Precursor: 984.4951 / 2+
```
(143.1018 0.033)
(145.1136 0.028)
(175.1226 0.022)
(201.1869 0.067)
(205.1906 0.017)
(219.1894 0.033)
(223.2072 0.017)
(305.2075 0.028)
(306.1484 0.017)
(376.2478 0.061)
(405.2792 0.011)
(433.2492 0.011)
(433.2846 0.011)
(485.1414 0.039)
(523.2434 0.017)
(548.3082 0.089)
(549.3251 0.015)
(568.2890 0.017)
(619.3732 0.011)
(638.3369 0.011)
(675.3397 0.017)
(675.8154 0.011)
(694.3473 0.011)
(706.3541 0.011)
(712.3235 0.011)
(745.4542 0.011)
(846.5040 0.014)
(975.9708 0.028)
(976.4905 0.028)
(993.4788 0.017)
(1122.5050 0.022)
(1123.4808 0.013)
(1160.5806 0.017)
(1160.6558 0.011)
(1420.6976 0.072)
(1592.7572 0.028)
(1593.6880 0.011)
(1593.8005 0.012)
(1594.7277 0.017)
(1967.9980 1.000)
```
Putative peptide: [iTRAQ8plex]-AGDMENAENILTVMR 0.90
Formula: C74[13C]7H138N23[15N]O28S2; Theoretical neutral mass: 1966.9759 Da; Matched intensity: 72%; Bonds covered: 6 of 14; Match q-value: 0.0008
Annotation:
  175.1226 y1
  376.2478 b1
  405.2792 a2
  548.3082 b3
  619.3732 y5
  846.5040 y7
  975.9708 prec-NH3++
  993.4788 b7
  1122.5050 b8
  1420.6976 y12
  1592.7572 y14
  1967.9980 prec

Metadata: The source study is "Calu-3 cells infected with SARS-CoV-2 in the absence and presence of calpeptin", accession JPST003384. The sample was prepared from Homo sapiens. Sample details: strain: Calu-3; material: cells. The proteins underwent trypsin digestion. MS/MS acquired on TripleTOF 5600.